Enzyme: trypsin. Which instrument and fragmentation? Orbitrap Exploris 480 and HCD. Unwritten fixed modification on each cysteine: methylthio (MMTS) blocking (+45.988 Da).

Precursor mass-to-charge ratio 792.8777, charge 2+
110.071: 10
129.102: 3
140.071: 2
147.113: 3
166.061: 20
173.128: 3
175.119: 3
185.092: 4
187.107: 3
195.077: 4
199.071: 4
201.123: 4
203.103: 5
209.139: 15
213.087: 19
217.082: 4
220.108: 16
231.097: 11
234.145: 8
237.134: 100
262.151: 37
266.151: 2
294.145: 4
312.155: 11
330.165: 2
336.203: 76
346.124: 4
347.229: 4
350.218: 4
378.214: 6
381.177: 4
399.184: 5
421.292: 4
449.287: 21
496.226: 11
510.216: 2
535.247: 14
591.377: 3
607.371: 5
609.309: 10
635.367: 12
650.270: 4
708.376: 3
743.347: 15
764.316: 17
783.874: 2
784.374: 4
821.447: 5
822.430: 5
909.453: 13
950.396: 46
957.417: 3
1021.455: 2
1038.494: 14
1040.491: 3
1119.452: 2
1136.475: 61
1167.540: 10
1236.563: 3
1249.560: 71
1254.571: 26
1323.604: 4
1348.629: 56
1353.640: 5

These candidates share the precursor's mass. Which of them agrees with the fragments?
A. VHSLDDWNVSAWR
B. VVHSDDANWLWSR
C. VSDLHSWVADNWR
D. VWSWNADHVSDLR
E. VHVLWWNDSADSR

E, namely VHVLWWNDSADSR.

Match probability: 0.90
Ion assignments:
| m/z | ion |
|---|---|
| 237.134 | b2 |
| 336.203 | b3 |
| 1249.560 | y10 |
| 1136.475 | y9 |
| 1348.629 | y11 |
| 950.396 | y8 |
| 262.151 | y2 |
| 449.287 | b4 |
| 764.316 | y7 |
| 209.139 | a2 |
| 743.347 | y12^2 |
| 535.247 | y5 |
| 635.367 | b5 |
| 110.071 | immonium H |
| 607.371 | a5 |
| 821.447 | b6 |
| 650.270 | y6 |
| 1323.604 | b11 |
| 421.292 | a4 |
| 784.374 | precursor-17^2 |
| 350.218 | int. HVL |
| 175.119 | y1 |
| 1119.452 | y9-17 |
| 783.874 | precursor-18^2 |